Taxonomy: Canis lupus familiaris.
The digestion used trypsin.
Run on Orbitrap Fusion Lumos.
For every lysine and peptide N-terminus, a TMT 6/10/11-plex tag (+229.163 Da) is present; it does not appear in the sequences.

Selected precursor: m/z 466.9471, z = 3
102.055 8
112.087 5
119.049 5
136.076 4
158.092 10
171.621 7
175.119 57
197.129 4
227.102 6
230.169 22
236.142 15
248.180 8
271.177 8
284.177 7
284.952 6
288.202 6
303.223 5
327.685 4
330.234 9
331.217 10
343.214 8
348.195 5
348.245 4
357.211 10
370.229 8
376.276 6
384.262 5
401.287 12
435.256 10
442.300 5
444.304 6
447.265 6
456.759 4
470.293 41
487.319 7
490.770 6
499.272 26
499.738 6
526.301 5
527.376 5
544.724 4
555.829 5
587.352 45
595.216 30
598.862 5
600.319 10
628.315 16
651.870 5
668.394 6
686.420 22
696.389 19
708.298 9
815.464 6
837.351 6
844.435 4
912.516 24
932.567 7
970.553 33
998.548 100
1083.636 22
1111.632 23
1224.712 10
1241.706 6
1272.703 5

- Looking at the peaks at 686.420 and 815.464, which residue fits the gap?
  Subtraction gives 129.044, which matches the residue mass of glutamate (E) (129.043).

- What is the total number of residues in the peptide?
  The peptide has 10 residues.

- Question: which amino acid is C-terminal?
  R, arginine.

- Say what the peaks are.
  998.548,b(7)
175.119,y(1)
587.352,y(5)
470.293,b(2)-NH3
970.553,a(7)
912.516,y(8)
1111.632,b(8)
230.169,whole tag
1083.636,a(8)
686.420,y(6)
696.389,b(4)-NH3
401.287,y(3)
357.211,b(4)²⁺
435.256,b(6)²⁺
331.217,b(1)
1224.712,b(9)
158.092,y(1)-NH3
271.177,y(2)-NH3
102.055,imm(E)
284.177,b(3)-NH3²⁺
487.319,b(2)
288.202,y(2)
490.770,b(7)-H2O²⁺
815.464,y(7)
227.102,int PE
384.262,y(3)-NH3
303.223,a(1)
526.301,y(9)-NH3²⁺
112.087,imm(R-NH3)
456.759,y(8)²⁺

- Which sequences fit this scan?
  {"TRPEVGELLR": "99%"}

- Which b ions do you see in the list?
  b1, b2, b4, b6, b7, b8 and b9.

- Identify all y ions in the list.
  y1, y2, y3, y5, y6, y7 and y8.

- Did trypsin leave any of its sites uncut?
  The peptide contains none.